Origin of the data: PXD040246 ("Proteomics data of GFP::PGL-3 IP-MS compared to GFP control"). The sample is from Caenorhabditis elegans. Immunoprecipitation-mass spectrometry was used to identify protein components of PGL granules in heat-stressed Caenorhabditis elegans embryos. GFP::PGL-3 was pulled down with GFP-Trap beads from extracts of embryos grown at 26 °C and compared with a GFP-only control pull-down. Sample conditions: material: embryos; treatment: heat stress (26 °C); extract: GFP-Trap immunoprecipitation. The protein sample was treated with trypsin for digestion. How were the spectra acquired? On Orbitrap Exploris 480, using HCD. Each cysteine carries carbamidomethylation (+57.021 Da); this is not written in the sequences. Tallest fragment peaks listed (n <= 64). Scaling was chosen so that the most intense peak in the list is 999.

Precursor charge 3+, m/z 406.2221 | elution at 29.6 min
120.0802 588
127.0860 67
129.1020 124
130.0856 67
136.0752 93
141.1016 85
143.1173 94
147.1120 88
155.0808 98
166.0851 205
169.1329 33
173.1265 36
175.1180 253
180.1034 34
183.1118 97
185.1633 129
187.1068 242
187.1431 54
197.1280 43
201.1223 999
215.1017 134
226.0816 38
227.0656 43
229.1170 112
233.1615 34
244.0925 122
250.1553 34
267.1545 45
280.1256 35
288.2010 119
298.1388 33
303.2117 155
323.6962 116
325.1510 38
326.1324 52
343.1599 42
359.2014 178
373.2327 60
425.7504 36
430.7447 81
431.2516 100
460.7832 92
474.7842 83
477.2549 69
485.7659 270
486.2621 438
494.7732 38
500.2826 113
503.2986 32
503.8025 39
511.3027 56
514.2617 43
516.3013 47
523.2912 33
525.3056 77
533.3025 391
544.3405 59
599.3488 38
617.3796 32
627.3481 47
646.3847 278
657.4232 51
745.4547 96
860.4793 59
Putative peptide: DLQDVITEKR (prob. 0.99)
Modified residues: none
Theoretical neutral mass: 1215.6459 Da
Explained intensity: 52%
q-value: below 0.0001
Protein's organism: Caenorhabditis elegans
Stretches of unproven order: D1-L2, T7-E8
Interpreted peaks: 175.1180 y1; 303.2117 y2; 533.3025 y4; 267.1545 y4^2+; 646.3847 y5; 323.6962 y5^2+; 745.4547 y6; 373.2327 y6^2+; 860.4793 y7; 430.7447 y7^2+; 494.7732 y8^2+; 229.1170 b2; 485.7659 y8-H2O^2+; 486.2621 y8-NH3^2+; 201.1223 a2; 187.1068 internal DV-CO; 215.1017 internal DV; 244.0925 internal QD; 343.1599 internal QDV